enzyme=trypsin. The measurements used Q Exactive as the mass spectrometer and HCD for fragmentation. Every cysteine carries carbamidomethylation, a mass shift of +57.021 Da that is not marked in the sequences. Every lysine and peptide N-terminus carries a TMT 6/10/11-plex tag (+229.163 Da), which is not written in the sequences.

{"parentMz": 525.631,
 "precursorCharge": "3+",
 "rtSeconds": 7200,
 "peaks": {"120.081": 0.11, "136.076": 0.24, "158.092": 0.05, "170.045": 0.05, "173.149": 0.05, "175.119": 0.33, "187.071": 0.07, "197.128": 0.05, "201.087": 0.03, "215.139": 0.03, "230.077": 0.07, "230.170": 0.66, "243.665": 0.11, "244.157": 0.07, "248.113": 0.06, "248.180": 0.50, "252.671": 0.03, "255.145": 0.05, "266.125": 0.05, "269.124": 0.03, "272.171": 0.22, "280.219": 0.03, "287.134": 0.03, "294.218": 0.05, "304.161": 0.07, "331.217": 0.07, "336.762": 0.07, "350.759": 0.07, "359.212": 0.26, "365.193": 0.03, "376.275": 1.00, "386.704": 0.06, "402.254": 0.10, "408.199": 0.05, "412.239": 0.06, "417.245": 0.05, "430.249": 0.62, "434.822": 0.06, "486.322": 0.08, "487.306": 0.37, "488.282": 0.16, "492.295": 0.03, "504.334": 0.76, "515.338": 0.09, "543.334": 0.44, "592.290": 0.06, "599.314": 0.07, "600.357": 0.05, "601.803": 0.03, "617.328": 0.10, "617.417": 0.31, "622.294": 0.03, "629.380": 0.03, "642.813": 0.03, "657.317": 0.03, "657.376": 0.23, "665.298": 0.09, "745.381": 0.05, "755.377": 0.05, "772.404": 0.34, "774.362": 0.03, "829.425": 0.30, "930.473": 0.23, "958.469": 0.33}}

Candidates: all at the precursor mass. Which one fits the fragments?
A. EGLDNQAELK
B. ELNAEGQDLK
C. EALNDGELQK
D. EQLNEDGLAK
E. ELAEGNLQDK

C; EALNDGELQK. Matched b and y ions per candidate: 2 for A, 3 for B, 11 for C, 5 for D and 3 for E.

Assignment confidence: almost certain
Interpreted peaks: y1 +K = 376.275; y2 +Q = 504.334; y2++ = 252.671; y3 +L = 617.417; b1 +E = 359.212; b2 +A = 430.249; b3 +L = 543.334; b4 +N = 657.376; b5 +D = 772.404; b6 +G = 829.425; b7 +E = 958.469; y2-H2O = 486.322; y2-NH3 = 487.306; y2-NH3++ = 244.157; b2-H2O = 412.239; b5-NH3 = 755.377; a1 = 331.217; a2 = 402.254; a3 = 515.338; a4 = 629.380; a7 = 930.473; internal GE = 187.071; internal ND = 230.077; intact tag = 230.170